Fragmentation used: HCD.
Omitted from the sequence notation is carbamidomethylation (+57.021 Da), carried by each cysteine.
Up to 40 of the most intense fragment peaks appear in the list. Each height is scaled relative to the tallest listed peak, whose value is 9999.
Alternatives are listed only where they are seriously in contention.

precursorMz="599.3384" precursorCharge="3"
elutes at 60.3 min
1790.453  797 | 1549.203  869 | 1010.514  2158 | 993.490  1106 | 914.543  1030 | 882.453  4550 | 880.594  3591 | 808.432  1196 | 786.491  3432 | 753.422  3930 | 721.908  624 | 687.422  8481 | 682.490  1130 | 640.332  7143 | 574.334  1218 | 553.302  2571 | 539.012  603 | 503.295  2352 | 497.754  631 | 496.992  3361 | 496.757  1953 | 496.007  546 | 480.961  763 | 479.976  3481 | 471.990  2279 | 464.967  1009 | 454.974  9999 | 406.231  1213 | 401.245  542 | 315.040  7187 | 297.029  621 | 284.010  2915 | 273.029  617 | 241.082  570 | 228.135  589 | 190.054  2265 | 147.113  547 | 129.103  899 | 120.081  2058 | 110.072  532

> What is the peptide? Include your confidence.
KLGFAGLVQEISFGTTK
Posterior probability: 0.99
Runners-up: nothing close

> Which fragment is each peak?
imm F: 120.081
y1-H2O: 129.103
y1: 147.113
internal VQ: 228.135
y4: 406.231
y9-H2O^2: 496.757
y5: 553.302
b6: 574.334
y6: 640.332
b7: 687.422
y7: 753.422
b8: 786.491
y8: 882.453
b9: 914.543
y9-NH3: 993.490
y9: 1010.514

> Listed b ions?
b6, b7, b8 and b9.

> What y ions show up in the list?
y1, y4, y5, y6, y7, y8 and y9.